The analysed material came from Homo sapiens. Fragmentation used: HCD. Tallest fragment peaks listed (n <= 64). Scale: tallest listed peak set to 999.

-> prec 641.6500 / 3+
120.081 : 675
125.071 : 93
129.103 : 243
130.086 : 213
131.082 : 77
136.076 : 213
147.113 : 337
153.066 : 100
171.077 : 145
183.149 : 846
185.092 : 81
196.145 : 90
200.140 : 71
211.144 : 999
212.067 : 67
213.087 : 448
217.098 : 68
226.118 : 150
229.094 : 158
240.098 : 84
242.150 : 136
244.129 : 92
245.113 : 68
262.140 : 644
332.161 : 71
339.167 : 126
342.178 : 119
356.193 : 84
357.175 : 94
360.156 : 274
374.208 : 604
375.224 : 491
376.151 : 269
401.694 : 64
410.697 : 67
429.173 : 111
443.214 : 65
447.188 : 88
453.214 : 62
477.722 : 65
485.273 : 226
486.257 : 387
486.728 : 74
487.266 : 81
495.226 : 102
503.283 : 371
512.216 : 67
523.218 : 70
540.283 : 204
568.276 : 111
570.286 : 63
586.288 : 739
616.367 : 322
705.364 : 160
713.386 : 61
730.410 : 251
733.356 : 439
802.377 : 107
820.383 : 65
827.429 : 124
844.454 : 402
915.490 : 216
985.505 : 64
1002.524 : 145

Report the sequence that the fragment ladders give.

Charge 3+ and m/z 641.6500 put the neutral mass of the precursor at 1921.928 Da.

From the C-terminus, the y series, with water plus one proton (19.018) as its origin:
y1 147.113: +128.095 = K
y2 262.140: +115.027 = D
y3 375.224: +113.084 = L/I
y4 503.283: +128.059 = Q
y5 616.367: +113.084 = L/I
y6 730.410: +114.043 = N
y7 844.454: +114.044 = N
y8 915.490: +71.036 = A
y9 1002.524: +87.034 = S
Interval from the last y ion to the full peptide (MH+): 920.41 = unidentified residues

b series, N-terminal end first, starting from the mass of a proton (1.007):
b2 211.144: +210.137 = a gap that fits L/I + P (order open)
b3 374.208: +163.064 = Y
b5 586.288: +212.080 = a gap that fits D + P (order open)
b6 733.356: +147.068 = F
b7 820.383: +87.027 = S

The complement of y 1002.524 lies 101.04 from b 820.383: T

These singly charged ions give only part of the sequence: [210.137 Da]Y[212.080 Da]FSTSANNLQLDK. L stands for leucine or isoleucine, which have the same mass.

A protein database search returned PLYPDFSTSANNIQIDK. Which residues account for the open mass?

210.137: PL, 210.137 by calculation
212.080: PD, 212.080 by calculation
Peptide mass: 1921.942 Da (calculated).

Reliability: probable, 90%
Explained peaks: y1 at 147.113; y2 at 262.140; y3 at 375.224; y4 at 503.283; y5 at 616.367; y6 at 730.410; y7 at 844.454; y8 at 915.490; y9 at 1002.524; b2 at 211.144; b3 at 374.208; b5 at 586.288; b6 at 733.356; b7 at 820.383; y1-H2O at 129.103; y1-NH3 at 130.086; y2-H2O at 244.129; y2-NH3 at 245.113; y4-H2O at 485.273; y4-NH3 at 486.257; y6-NH3 at 713.386; y7-NH3 at 827.429; y9-NH3 at 985.505; b3-H2O at 356.193; b5-H2O at 568.276; b7-H2O at 802.377; a2 at 183.149; a6 at 705.364; internal PD-CO at 185.092; internal PD at 213.087; internal NN at 229.094; internal IQ at 242.150; internal NNI at 342.178; internal QID at 357.175; internal PDF at 360.156; internal YPD at 376.151; internal PDFS at 447.188; internal YPDF at 523.218; imm. F at 120.081; imm. Y at 136.076